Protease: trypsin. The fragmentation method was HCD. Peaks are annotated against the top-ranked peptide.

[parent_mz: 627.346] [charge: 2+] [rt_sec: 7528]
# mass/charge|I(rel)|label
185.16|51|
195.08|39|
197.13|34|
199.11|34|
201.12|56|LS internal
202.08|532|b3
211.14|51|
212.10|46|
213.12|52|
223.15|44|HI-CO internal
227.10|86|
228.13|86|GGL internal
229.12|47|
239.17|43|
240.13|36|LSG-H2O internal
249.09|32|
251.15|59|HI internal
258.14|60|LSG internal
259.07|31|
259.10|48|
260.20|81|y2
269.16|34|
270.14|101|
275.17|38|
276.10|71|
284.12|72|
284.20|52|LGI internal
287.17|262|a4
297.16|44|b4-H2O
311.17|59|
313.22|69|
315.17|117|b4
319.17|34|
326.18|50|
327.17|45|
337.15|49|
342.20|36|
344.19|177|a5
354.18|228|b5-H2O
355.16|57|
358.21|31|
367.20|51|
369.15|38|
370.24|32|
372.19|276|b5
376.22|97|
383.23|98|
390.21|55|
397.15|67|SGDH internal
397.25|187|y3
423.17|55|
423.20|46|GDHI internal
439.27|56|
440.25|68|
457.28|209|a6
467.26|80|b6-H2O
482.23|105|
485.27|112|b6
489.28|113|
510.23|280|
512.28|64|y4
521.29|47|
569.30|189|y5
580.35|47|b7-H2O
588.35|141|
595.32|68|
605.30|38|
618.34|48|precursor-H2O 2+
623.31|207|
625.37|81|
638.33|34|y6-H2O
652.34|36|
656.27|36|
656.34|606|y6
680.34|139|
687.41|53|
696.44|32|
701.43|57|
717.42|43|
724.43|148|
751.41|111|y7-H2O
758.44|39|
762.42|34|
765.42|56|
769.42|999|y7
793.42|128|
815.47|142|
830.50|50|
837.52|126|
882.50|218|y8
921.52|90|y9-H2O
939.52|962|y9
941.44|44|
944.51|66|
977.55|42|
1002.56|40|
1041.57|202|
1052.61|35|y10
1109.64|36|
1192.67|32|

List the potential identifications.
SGGLGILSGDHIK (0.99)

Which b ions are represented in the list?
b3, b4, b5 and b6.

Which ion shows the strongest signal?
Peak at m/z 769.42, assigned y7: the last 7 residues (LSGDHIK), charge 1+.

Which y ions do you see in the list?
y2, y3, y4, y5, y6, y7, y8, y9 and y10.